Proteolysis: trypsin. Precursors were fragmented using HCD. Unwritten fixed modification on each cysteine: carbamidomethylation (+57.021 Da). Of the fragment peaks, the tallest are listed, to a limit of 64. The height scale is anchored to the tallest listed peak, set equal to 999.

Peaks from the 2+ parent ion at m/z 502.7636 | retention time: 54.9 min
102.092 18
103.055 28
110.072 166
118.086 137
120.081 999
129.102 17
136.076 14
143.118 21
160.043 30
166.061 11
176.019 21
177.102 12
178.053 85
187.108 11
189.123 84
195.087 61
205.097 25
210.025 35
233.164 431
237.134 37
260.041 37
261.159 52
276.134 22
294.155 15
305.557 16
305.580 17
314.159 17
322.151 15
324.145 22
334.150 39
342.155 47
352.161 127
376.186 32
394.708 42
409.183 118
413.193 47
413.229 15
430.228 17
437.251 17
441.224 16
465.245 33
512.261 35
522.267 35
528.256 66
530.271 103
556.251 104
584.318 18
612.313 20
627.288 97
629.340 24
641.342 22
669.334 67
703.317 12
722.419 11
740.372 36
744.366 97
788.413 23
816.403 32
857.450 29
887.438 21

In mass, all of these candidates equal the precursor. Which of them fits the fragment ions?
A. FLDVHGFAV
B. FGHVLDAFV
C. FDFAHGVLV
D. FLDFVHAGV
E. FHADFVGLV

A fits best.

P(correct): 0.99
Ions assigned:
110.072 → immonium H
118.086 → y1
120.081 → immonium F
177.102 → internal GF-CO
189.123 → y2
195.087 → internal HG
205.097 → internal GF
233.164 → a2
237.134 → internal VH
261.159 → b2
276.134 → internal GFA
294.155 → internal VHG
342.155 → internal HGF
352.161 → internal DVH
376.186 → b3
409.183 → internal DVHG
413.193 → internal HGFA
441.224 → internal VHGF
465.245 → internal LDVH
530.271 → y5
584.318 → a5
612.313 → b5
629.340 → y6
641.342 → a6
669.334 → b6
744.366 → y7
788.413 → a7
816.403 → b7
857.450 → y8
887.438 → b8